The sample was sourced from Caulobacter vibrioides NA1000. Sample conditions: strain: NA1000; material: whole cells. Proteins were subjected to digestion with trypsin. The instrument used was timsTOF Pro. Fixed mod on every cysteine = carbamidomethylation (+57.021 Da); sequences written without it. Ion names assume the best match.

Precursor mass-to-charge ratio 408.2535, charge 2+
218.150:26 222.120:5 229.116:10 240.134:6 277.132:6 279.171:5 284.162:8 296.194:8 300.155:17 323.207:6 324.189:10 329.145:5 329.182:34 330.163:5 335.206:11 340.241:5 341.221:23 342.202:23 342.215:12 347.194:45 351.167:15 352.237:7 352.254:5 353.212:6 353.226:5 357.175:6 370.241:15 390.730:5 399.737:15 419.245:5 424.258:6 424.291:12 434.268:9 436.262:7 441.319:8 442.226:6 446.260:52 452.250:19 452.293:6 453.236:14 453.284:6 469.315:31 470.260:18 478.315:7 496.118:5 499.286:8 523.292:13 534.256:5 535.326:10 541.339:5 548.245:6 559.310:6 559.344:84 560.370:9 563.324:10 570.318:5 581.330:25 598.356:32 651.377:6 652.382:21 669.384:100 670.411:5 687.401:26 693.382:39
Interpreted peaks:
218.150 → y_2
347.194 → y_3
446.260 → y_4
559.344 → y_5
687.401 → y_6
370.241 → b_3
469.315 → b_4
598.356 → b_5
669.384 → b_6
335.206 → b_6++
329.182 → y_3-H2O
330.163 → y_3-NH3
541.339 → y_5-H2O
240.134 → b_2-NH3
352.237 → b_3-H2O
353.212 → b_3-NH3
452.293 → b_4-NH3
581.330 → b_5-NH3
651.377 → b_6-H2O
441.319 → a_4
399.737 → prec-NH3++
229.116 → int. VE
300.155 → int. VEA
324.189 → int. LVE-H2O
341.221 → int. QLV
342.202 → int. LVE
470.260 → int. QLVE
Proposed sequence: KQLVEAK
Match probability: 99%
Elemental formula: C36H66N10O11
Monoisotopic mass: 814.4913 Da
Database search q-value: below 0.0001
Protein's organism: Caulobacter vibrioides
Observed mass: 814.492 Da
Stretches of unproven order: none